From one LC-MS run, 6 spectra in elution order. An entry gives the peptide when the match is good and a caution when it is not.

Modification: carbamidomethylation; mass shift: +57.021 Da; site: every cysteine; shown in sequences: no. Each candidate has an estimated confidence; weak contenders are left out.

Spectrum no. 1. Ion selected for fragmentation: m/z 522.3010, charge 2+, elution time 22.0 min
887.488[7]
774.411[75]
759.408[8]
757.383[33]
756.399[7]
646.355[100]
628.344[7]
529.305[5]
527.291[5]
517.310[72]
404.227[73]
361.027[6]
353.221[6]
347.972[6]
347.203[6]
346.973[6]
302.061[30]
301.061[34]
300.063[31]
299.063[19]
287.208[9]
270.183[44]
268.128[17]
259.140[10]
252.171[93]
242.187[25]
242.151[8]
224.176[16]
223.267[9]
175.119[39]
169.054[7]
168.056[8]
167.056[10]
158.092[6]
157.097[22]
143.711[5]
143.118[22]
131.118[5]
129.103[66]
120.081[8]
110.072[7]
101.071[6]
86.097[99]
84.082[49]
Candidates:
  [Formyl]-KLQELGATR, 0.90
Calculated mass: 1042.5771 Da | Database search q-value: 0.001 | Residues the ladder does not order: A7-T8
Interpreted peaks:
  84.082 immonium K-NH3
  86.097 immonium L/I
  101.071 immonium Q
  129.103 a1
  157.097 b1
  158.092 y1-NH3
  175.119 y1
  242.151 int LQ
  242.187 a2
  252.171 b2-H2O
  259.140 y2-NH3
  270.183 b2
  347.203 y3
  404.227 y4
  517.310 y5
  527.291 b4
  628.344 y6-H2O
  646.355 y6
  756.399 y7-H2O
  757.383 y7-NH3
  774.411 y7
  887.488 y8

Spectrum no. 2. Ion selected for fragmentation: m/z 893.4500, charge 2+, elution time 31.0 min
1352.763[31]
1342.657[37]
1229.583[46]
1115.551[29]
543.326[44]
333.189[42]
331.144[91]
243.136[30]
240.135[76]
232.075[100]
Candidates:
  ACVILNNNSEQPIGTR, 0.90
Calculated mass: 1784.8839 Da | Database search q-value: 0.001 | Specificity: one end was not made by the enzyme | Residues the ladder does not order: A1-C2, N7-Q11, P12-I13, G14-R16
Interpreted peaks:
  232.075 b2
  331.144 b3
  333.189 y3
  543.326 y5
  1115.551 y10
  1229.583 y11

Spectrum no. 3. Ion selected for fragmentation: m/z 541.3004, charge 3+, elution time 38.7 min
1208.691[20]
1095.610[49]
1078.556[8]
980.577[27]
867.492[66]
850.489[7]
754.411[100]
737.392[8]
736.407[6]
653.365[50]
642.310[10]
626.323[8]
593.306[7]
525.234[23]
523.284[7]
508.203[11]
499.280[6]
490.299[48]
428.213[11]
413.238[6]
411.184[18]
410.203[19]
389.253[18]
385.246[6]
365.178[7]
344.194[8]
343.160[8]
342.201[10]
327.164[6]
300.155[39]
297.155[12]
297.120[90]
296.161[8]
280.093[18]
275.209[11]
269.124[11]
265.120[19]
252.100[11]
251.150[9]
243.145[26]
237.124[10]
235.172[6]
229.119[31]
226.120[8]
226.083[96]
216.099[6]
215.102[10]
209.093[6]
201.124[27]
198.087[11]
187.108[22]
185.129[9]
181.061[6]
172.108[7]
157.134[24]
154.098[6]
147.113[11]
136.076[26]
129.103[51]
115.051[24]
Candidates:
  [Formyl]-VSQALDILTYTNKK, 0.45
  VS[Formyl]QALDILTYTNKK, 0.30
Interpreted peaks, taking the likeliest candidate:
  129.103 y1-H2O
  136.076 immonium Y
  147.113 y1
  187.108 a2
  215.102 b2
  275.209 y2
  300.155 int ALD
  342.201 int LDI
  343.160 b3
  344.194 int TNK
  389.253 y3
  413.238 int ALDI
  428.213 int QALD
  490.299 y4
  642.310 b6
  653.365 y5
  736.407 y6-H2O
  737.392 b7-H2O
  754.411 y6
  867.492 y7
  980.577 y8
  1095.610 y9
  1208.691 y10

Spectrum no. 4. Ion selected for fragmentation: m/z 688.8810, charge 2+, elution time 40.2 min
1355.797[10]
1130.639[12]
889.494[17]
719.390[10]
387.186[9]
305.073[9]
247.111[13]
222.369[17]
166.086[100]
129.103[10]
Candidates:
  VM[Oxidation]AGLGIAVVS[Formyl]TSK, 0.15
  VM[Oxidation]AGLGIAVVSTS[Formyl]K, 0.15
  VM[Oxidation]AGLGIAVVST[Formyl]SK, 0.10
Interpreted peaks, taking the likeliest candidate:
  129.103 y1-H2O
  247.111 b2
  719.390 y7
  889.494 y9
  1130.639 y12

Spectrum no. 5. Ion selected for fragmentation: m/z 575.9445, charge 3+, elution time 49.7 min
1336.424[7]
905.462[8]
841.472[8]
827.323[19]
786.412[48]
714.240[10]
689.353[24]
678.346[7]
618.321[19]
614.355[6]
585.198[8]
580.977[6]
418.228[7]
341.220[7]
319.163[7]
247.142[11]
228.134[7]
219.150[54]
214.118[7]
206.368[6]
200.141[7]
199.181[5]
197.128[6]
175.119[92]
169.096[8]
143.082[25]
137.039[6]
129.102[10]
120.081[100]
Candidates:
  AAAFEGELIPASQIDR + a calcium ion in place of two protons (+37.947 Da) (site open), 0.90
Interpreted peaks:
  120.081 immonium F
  143.082 b2
  169.096 int PA
  175.119 y1
  214.118 b3
  585.198 b6
  618.321 y5
  689.353 y6
  714.240 b7
  786.412 y7
  827.323 b8

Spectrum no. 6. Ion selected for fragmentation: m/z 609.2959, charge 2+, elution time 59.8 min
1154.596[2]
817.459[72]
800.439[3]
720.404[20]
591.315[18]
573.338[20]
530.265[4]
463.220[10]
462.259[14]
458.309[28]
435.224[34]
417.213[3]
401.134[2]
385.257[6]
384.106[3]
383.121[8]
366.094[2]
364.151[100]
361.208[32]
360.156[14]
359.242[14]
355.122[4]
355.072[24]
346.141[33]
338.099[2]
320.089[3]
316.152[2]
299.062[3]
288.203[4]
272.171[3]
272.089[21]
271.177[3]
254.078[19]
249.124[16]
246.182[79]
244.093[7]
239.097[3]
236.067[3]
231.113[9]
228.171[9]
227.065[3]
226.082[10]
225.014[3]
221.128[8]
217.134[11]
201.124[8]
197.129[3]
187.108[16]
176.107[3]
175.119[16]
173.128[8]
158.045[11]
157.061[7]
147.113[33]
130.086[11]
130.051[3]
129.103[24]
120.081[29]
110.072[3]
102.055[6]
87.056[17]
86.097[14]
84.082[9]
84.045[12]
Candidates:
  [Formyl]-ENEPFDVALR, 0.75
Interpreted peaks:
  84.045 immonium E-H2O
  86.097 immonium L/I
  87.056 immonium N
  102.055 immonium E
  120.081 immonium F
  130.051 a1
  158.045 b1
  175.119 y1
  244.093 a2
  254.078 b2-H2O
  271.177 y2-NH3
  272.089 b2
  288.203 y2
  359.242 y3
  360.156 int PFD
  383.121 b3-H2O
  384.106 b3-NH3
  401.134 b3
  458.309 y4
  530.265 int PFDVA
  573.338 y5
  720.404 y6
  800.439 y7-NH3
  817.459 y7

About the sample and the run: The proteins underwent trypsin digestion. Fragmentation: HCD.